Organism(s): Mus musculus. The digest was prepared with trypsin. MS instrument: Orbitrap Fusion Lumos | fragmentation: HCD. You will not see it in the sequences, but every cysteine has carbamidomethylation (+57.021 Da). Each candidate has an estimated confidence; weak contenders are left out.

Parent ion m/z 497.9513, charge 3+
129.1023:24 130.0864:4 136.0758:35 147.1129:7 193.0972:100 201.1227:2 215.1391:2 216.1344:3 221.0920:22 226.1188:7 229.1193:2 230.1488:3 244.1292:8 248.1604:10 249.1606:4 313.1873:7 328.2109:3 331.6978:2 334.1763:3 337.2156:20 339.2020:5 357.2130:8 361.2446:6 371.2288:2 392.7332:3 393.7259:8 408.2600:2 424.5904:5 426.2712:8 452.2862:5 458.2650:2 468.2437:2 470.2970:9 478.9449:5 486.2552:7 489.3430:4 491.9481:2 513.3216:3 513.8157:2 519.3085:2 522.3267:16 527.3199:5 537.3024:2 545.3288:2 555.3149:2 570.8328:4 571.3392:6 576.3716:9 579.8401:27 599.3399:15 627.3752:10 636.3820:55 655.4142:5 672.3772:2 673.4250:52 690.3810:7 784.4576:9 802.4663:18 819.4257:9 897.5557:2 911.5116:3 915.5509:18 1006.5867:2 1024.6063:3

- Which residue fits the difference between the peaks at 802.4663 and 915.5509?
  A difference of 113.0846 is observed; it matches leucine or isoleucine (L/I), residue mass 113.0841.

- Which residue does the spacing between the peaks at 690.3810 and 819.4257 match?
  The gap comes to 129.0447. The residue that fits is glutamate (E), residue mass 129.0426.

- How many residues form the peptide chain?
  It contains 13 residues.

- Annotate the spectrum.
  147.11 (y1); 248.16 (y2); 361.24 (y3); 489.34 (y4); 576.37 (y5); 673.43 (y6); 337.22 (y6²⁺); 802.47 (y7); 915.55 (y8); 522.33 (y9²⁺); 579.84 (y10²⁺); 636.38 (y11²⁺); 424.59 (y11³⁺); 478.94 (y12³⁺); 221.09 (b2); 334.18 (b3); 690.38 (b6); 819.43 (b7); 129.10 (y1-H2O); 130.09 (y1-NH3); 230.15 (y2-H2O); 655.41 (y6-H2O); 328.21 (y6-H2O²⁺); 784.46 (y7-H2O); 392.73 (y7-H2O²⁺); 513.32 (y9-H2O²⁺); 513.82 (y9-NH3²⁺); 570.83 (y10-H2O²⁺); 627.38 (y11-H2O²⁺); 672.38 (b6-H2O); 193.10 (a2); 491.95 (p-H2O³⁺); 201.12 (internal LD-CO); 215.14 (internal IT); 216.13 (internal SK); 229.12 (internal LD); 244.13 (internal DK); 313.19 (internal PSK); 357.21 (internal LDK); 371.23 (internal KLE); 426.27 (internal PSKI); 470.30 (internal LDKL); 486.26 (internal DKLE); 527.32 (internal PSKIT); 136.08 (imm(Y))

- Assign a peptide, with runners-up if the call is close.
  * GYLDKLEPSKITK | confident, 99%